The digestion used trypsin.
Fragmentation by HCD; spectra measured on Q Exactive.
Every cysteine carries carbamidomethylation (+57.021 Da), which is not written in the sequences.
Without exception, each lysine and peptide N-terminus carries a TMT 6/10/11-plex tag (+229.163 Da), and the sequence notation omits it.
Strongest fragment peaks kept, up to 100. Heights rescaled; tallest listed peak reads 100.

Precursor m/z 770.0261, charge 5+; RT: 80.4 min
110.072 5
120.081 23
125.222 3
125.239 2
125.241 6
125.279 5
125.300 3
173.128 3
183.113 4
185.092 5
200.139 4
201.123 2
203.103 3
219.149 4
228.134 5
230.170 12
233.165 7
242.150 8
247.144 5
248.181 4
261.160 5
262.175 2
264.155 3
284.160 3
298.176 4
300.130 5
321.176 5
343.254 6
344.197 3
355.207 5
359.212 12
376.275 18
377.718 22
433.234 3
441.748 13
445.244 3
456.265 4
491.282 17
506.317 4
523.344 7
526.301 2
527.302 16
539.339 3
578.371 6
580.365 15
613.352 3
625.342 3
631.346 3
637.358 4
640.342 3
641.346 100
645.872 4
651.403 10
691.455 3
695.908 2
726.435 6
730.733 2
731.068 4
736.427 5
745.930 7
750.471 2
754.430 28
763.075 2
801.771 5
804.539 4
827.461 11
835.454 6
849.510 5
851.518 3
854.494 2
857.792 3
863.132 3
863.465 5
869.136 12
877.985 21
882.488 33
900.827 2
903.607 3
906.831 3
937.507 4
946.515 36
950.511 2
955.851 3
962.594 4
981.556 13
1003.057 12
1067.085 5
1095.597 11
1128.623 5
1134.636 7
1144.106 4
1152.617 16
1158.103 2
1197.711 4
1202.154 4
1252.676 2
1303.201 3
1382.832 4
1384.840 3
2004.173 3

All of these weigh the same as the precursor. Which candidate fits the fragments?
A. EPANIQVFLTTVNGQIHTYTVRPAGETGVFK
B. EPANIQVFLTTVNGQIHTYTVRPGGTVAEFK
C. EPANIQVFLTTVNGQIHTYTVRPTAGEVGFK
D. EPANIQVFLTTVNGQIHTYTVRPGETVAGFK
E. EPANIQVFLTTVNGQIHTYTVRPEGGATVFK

The answer is D, EPANIQVFLTTVNGQIHTYTVRPGETVAGFK. The counts of b and y ions that match are 31 for A, 31 for B, 32 for C, 35 for D and 32 for E.

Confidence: firm
Peak assignments: 376.275 = y1+; 523.344 = y2+; 262.175 = y2++; 580.365 = y3+; 651.403 = y4+; 750.471 = y5+; 851.518 = y6+; 1134.636 = y9+; 645.872 = y10++; 745.930 = y12++; 827.461 = y13++; 877.985 = y14++; 946.515 = y15++; 631.346 = y15+++; 1003.057 = y16++; 1067.085 = y17++; 1095.597 = y18++; 730.733 = y18+++; 1152.617 = y19++; 1202.154 = y20++; 801.771 = y20+++; 1252.676 = y21++; 835.454 = y21+++; 1303.201 = y22++; 869.136 = y22+++; 906.831 = y23+++; 955.851 = y24+++; 359.212 = b1+; 456.265 = b2+; 527.302 = b3+; 641.346 = b4+; 754.430 = b5+; 882.488 = b6+; 981.556 = b7+; 1128.623 = b8+; 506.317 = y2-NH3+; 637.358 = y10-NH3++; 937.507 = y15-H2O++; 1144.106 = y19-NH3++; 613.352 = a4+; 726.435 = a5+; 854.494 = a6+; 173.128 = internal TV-CO; 183.113 = internal TV-H2O; 185.092 = internal TT-H2O; 200.139 = internal NI-CO; 201.123 = internal TV; 203.103 = internal TT; 219.149 = internal VF-CO; 228.134 = internal NI; 233.165 = internal FL-CO; 242.150 = internal IQ; 247.144 = internal VF; 261.160 = internal FL; 300.130 = internal NGQ; 110.072 = immonium H; 120.081 = immonium F; 230.170 = tag ion; 731.068 = y18+++ isotope